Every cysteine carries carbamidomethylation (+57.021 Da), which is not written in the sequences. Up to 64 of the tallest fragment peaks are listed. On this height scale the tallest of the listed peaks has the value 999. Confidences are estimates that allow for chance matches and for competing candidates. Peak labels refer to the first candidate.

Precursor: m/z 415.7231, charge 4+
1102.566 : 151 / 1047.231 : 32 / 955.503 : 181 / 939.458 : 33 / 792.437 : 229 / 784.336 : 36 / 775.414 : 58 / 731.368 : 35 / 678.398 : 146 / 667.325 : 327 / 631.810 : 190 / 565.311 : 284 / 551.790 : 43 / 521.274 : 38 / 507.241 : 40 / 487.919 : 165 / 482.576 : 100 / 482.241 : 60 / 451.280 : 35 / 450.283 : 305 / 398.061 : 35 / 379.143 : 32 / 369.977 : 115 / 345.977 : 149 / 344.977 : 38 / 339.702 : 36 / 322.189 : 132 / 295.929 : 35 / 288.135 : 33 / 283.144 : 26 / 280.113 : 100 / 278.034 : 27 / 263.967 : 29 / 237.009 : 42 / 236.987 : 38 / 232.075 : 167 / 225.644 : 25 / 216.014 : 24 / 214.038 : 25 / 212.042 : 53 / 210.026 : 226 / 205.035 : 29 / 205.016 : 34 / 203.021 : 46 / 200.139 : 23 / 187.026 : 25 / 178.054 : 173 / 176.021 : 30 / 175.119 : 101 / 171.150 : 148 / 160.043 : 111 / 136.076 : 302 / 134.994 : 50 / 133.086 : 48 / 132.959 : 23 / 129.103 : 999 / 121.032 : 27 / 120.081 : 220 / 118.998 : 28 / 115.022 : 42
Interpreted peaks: [(175.119, "y(1) +R"), (322.189, "y(2) +F"), (450.283, "y(3) +K"), (225.644, "y(3)^2+"), (565.311, "y(4) +D"), (678.398, "y(5) +L"), (339.702, "y(5)^2+"), (792.437, "y(6) +N"), (955.503, "y(7) +Y"), (1102.566, "y(8) +F"), (551.790, "y(8)^2+"), (631.810, "y(9)^2+ +C"), (667.325, "y(10)^2+ +A"), (731.368, "y(11)^2+ +K"), (487.919, "y(11)^3+"), (775.414, "y(6)-NH3"), (171.150, "a(2)"), (200.139, "KA internal"), (232.075, "AC internal"), (379.143, "ACF internal"), (507.241, "KACF internal"), (120.081, "imm F"), (136.076, "imm Y"), (451.280, "y(3) M+1")]
Possible peptides:
#1 VVKACFYNLDKFR, 99%
PTMs: only the fixed ones
Formula: C77H118N20O19S
Calculated monoisotopic mass: 1658.8603 Da
Mass error: +1.8 ppm
Backbone bonds with an ion: 11 of 12
Observed mass: 1658.863 Da

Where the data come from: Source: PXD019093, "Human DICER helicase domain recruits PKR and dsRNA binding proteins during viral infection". The analysed material came from Homo sapiens. The study asks how the RNase DICER takes part in the antiviral response of human cells. It maps the DICER interactome by anti-HA immunoprecipitation and mass spectrometry in DICER-knockout HEK293T cells complemented with FLAG-HA-tagged DICER. These cells were mock-infected or infected with Sindbis virus or Semliki forest virus, and anti-MYC immunoprecipitation served as the control. Experimental condition: material: cell lysate; treatment: mock infection; extract: anti-MYC control immunoprecipitation. Instrument: Q Exactive.